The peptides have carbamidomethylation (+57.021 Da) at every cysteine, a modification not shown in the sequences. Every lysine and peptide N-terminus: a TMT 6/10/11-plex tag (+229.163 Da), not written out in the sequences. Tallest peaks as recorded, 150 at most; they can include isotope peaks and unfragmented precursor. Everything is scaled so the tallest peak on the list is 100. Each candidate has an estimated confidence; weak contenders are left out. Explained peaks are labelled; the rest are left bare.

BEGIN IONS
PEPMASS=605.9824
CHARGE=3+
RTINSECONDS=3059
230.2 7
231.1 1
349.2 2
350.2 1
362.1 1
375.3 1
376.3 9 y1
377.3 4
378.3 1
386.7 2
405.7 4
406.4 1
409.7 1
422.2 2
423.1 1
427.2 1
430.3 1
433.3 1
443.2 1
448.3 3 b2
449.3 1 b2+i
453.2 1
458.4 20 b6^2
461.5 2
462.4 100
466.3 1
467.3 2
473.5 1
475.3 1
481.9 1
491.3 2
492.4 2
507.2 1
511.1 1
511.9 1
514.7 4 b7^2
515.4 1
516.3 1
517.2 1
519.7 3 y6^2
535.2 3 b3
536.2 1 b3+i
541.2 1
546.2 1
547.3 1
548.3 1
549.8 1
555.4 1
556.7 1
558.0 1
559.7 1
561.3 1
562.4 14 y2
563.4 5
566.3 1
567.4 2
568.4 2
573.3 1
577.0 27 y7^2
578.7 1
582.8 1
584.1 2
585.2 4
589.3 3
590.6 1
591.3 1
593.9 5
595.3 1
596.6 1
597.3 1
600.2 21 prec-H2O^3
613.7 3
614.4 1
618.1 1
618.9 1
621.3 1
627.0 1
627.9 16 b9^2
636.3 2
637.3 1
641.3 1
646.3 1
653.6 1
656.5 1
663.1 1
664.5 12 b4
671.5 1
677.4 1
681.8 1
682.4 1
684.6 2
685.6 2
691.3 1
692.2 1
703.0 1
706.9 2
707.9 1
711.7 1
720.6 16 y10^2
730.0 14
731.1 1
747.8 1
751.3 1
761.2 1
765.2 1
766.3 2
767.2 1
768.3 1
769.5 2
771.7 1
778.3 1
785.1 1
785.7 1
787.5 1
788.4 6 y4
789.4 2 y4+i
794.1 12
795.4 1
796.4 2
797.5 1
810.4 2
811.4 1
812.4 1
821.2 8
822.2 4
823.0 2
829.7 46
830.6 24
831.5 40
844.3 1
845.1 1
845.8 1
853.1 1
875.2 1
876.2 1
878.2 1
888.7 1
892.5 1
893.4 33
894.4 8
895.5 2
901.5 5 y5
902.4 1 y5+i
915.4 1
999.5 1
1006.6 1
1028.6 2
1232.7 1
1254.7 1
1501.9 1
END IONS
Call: FASENDLPEWK and a sodium ion in place of a proton (+21.982 Da), position not fixed by the fragments
P(correct): 90%
Protein's organism: Homo sapiens
Observed mass: 1814.925 Da

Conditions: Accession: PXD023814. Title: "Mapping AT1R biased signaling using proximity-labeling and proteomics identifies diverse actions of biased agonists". The specimen is from Homo sapiens. Sample details: material: cells (streptavidin-enriched proximity-labeled proteins); genotype: doxycycline-inducible AT1R-APEX overexpression; extract: biotin-streptavidin enrichment; method: TMT multiplexed labeling, Orbitrap. Protease: trypsin. Tandem mass spectra were obtained by CID. The fragment scans are low resolution (about ±0.5 m/z).